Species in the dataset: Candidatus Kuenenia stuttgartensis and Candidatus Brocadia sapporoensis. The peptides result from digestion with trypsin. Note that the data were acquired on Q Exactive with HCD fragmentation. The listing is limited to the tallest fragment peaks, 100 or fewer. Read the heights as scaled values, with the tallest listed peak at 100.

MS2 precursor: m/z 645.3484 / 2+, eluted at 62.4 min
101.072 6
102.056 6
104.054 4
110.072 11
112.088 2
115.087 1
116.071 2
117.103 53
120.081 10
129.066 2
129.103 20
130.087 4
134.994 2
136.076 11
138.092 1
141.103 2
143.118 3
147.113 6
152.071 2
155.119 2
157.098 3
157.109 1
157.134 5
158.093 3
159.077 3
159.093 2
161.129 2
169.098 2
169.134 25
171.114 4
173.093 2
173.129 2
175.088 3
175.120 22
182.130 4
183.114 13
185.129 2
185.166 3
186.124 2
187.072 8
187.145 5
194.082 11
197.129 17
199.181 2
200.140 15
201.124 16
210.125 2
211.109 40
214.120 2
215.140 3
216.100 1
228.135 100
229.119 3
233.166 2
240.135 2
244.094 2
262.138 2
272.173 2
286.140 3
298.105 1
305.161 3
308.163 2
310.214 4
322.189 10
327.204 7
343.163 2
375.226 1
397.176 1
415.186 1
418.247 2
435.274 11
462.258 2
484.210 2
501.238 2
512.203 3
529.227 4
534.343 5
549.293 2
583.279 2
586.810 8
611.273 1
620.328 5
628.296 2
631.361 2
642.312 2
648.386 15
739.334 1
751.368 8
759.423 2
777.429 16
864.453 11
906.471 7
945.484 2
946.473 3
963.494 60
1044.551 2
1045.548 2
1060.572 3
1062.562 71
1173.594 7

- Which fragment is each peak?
  175.120 -> y1 +R | 322.189 -> y2 +F | 435.274 -> y3 +L | 534.343 -> y4 +V | 648.386 -> y5 +N | 777.429 -> y6 +E | 906.471 -> y7 +E | 963.494 -> y8 +G | 1062.562 -> y9 +V | 228.135 -> b2 +VQ | 327.204 -> b3 +V | 642.312 -> b6 +GEE | 157.109 -> y1-H2O | 158.093 -> y1-NH3 | 305.161 -> y2-NH3 | 418.247 -> y3-NH3 | 631.361 -> y5-NH3 | 759.423 -> y6-H2O | 945.484 -> y8-H2O | 946.473 -> y8-NH3 | 1044.551 -> y9-H2O | 1173.594 -> y10-NH3 | 586.810 -> y10-H2O²⁺ | 210.125 -> b2-H2O | 211.109 -> b2-NH3 | 739.334 -> b7-NH3 | 200.140 -> a2 | 129.103 -> int(VG-CO) | 157.098 -> int(VG) | 159.077 -> int(GE-CO) | 186.124 -> int(NV-CO) | 187.072 -> int(GE) | 214.120 -> int(NV) | 216.100 -> int(EN-CO) | 244.094 -> int(EN) | 286.140 -> int(VGE) | 343.163 -> int(ENV) | 415.186 -> int(VGEE) | 101.072 -> imm(Q) | 102.056 -> imm(E) | 112.088 -> imm(R-NH3) | 120.081 -> imm(F)

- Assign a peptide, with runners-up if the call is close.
  VQVGEENVLFR (confidence 0.99)

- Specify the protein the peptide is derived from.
  Corrinoid/iron-sulfur protein large subunit (acsC_1, A0A2C9CDH8, Kuenenia stuttgartiensis), residues 73 to 83 (not unique: other genes encoding it, 1).

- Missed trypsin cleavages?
  None were missed.